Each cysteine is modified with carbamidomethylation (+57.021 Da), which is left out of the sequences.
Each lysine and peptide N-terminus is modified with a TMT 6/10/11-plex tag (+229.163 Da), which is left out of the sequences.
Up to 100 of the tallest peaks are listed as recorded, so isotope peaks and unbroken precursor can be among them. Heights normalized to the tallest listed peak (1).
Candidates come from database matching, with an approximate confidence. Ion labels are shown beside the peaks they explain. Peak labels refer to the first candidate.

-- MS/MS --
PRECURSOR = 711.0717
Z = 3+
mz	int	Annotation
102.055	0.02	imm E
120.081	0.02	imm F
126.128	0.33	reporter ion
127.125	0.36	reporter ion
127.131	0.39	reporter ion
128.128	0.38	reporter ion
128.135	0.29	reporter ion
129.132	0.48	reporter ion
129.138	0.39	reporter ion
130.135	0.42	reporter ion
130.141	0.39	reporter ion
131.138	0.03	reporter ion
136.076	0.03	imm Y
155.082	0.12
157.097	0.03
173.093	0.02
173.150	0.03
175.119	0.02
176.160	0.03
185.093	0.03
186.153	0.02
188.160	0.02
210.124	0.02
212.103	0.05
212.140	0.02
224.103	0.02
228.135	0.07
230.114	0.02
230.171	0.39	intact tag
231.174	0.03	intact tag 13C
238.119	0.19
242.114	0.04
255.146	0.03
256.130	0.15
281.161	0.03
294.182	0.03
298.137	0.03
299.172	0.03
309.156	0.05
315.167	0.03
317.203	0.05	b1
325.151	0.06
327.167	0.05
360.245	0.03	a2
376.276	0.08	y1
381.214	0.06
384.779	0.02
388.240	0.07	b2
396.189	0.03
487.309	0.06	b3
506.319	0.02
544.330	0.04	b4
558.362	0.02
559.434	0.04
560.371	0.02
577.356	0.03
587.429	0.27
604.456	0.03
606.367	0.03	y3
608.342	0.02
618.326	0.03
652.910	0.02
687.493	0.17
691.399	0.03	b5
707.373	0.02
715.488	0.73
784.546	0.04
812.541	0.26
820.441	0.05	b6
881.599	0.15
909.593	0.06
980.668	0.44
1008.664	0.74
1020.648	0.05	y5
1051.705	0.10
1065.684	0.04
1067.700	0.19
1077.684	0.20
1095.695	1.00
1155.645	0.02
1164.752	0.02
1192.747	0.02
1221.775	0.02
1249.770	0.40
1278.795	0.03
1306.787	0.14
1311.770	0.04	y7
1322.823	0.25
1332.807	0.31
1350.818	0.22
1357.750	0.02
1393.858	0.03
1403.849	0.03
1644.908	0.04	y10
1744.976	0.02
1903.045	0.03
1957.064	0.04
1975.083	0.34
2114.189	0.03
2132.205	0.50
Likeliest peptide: SAVGFEYQGKTEK, 90%
PTMs: only the fixed ones; Formula: C88[13C]12H158N19[15N]3O28; Calculated mass: 2130.1930 Da; Matched intensity: 35%; Bonds covered: 9 of 12; From protein: Src substrate cortactin (CTTN, Q14247); Neutral mass: 2130.193 Da; Stretches of unproven order: Y7-Q8, G9-K10, T11-E12

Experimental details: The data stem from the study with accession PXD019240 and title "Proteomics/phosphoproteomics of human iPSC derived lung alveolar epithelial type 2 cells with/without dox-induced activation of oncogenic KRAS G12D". The analysed material came from Homo sapiens. Protein digestion was performed with trypsin. Acquired on Q Exactive HF-X. Where isotope peaks gave a fragment's charge, it was converted to its singly charged m/z.